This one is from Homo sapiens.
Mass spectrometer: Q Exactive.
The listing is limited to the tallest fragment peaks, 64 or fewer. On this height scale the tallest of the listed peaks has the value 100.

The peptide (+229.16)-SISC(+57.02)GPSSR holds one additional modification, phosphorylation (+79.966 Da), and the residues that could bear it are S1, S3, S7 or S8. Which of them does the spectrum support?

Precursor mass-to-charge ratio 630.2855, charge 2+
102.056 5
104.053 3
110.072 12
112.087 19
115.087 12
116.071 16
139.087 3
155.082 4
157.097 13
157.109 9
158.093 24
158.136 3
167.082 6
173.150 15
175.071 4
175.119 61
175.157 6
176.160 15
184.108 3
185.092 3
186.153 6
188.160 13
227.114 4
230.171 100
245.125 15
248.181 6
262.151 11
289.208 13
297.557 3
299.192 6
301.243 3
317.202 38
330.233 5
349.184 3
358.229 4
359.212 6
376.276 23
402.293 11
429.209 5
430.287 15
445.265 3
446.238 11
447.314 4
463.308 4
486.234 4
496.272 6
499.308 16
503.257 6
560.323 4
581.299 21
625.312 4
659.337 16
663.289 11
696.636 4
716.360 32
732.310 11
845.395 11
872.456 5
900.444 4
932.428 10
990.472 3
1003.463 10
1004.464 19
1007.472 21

S3 accounts for b1 at 317.202 and b2 at 430.287, which S1 cannot do. The modification must be on S3, not on S7, to fit y4 at 446.238, y5 at 503.257 and y6 at 663.289. ion(s): y2 at 262.151, y4 at 446.238 and y6 at 663.289 | fits: S3 | does not fit: S8. With the modification at S3, the peptide reads (+229.16)-SIS(+79.97)C(+57.02)GPSSR.

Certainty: 99%
Peak assignments:
112.087,immonium R-NH3
155.082,int GP
157.097,int PS-CO
157.109,y1-H2O
158.093,y1-NH3
167.082,int PS-H2O
175.071,int SS
175.119,y1
185.092,int PS
230.171,whole tag
245.125,y2-NH3
262.151,y2
289.208,a1
317.202,b1
349.184,y3
402.293,a2
429.209,y4-NH3
430.287,b2
446.238,y4
486.234,y5-NH3
499.308,b3-H3PO4
503.257,y5
581.299,parent-H3PO4++
659.337,b4-H3PO4
663.289,y6
716.360,b5-H3PO4
732.310,y7-H3PO4
845.395,y8-H3PO4
900.444,b7-H3PO4